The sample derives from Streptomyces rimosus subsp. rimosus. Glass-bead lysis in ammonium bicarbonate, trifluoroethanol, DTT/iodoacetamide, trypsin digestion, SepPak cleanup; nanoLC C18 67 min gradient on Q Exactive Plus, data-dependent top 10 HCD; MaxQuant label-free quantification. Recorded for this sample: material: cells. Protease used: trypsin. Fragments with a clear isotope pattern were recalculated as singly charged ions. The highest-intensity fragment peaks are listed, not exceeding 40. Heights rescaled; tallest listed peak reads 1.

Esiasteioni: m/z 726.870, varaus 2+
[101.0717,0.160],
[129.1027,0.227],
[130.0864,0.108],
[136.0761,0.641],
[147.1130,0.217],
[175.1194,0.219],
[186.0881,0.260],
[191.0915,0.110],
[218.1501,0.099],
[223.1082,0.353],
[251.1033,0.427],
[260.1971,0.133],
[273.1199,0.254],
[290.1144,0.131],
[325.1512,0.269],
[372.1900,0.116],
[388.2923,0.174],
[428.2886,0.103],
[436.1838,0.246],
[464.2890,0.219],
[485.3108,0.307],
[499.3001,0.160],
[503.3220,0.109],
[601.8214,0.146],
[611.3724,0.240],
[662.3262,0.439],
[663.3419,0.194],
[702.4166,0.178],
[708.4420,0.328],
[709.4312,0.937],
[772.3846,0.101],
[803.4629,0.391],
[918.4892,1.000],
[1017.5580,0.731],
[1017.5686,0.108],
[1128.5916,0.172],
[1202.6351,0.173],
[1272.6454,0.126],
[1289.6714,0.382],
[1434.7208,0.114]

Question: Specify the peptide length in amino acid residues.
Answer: 13 residues in total.

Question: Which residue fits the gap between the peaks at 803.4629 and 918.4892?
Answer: The difference is 115.0263, which corresponds to aspartate (D), residue mass 115.0269.

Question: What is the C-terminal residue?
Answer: Residue: lysine (K).

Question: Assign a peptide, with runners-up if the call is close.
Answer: {"YSGQVDTAQDKLK": "near certain"}

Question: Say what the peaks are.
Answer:
101.0717,immonium Q
129.1027,y(1)-H2O
130.0864,y(1)-NH3
136.0761,immonium Y
147.1130,y(1)
186.0881,int. GQ
223.1082,a(2)
251.1033,b(2)
260.1971,y(2)
273.1199,int. SGQ
290.1144,b(3)-H2O
372.1900,int. QDK
388.2923,y(3)
436.1838,b(4)
485.3108,y(4)-H2O
503.3220,y(4)
601.8214,y(11)++
702.4166,y(6)
803.4629,y(7)
918.4892,y(8)
1017.5580,y(9)
1128.5916,y(10)-NH3
1202.6351,y(11)
1272.6454,y(12)-NH3
1289.6714,y(12)

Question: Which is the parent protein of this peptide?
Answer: Antitoxin (SRIMR7_35075, A0ABY3ZG11), residues 37 to 49.

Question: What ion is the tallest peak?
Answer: Peak m/z 918.4892 -> y(8): the last 8 residues (DTAQDKLK), charge 1+.

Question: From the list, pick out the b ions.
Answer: b2 and b4.

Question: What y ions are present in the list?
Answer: y1, y2, y3, y4, y6, y7, y8, y9, y11 and y12.